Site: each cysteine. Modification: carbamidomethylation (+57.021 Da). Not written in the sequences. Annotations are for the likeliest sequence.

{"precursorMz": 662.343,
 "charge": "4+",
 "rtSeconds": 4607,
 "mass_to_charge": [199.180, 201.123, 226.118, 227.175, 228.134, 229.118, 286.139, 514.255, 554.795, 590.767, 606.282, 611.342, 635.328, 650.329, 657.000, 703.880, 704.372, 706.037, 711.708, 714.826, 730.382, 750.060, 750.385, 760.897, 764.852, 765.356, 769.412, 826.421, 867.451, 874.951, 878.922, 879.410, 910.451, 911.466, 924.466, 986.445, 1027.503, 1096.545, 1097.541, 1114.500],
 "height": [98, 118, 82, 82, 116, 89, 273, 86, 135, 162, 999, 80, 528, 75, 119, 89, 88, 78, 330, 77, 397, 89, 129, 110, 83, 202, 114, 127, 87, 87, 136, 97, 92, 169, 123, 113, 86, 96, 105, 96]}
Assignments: 228.134 (internal-LGG), 286.139 (b3), 514.255 (b5), 554.795 (y12++), 611.342 (y13++), 703.880 (y16++), 711.708 (y23+++), 730.382 (y8), 750.060 (y24+++), 760.897 (y17++), 826.421 (b8), 867.451 (y9), 924.466 (y10), 1027.503 (b10)
Proposed sequence: GLDLDPSKSNVNGGAIALGHPLGGSGSR
Estimated confidence: 0.90
Chemical formula: C111H184N36O39
Matched intensity: 34%
Bond coverage: 12 of 27
Protein match: 3-ketoacyl-CoA thiolase, mitochondrial isoform X2 (Acaa2, A0A8C2LGY3)
Protein's organism: Cricetulus griseus
Observed mass: 2645.343 Da

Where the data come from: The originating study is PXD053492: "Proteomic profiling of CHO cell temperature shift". Species: Cricetulus griseus. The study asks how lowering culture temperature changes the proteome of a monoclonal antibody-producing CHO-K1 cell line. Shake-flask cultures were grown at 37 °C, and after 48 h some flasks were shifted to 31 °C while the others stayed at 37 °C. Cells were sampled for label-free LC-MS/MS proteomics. Sample details: strain: CHO-K1 (monoclonal antibody producing); material: cells; medium: SFM-II; treatment: 37 °C (no shift). Peptides were generated by digestion with trypsin. The peptide ions were fragmented by HCD; the mass spectrometer was Orbitrap Eclipse.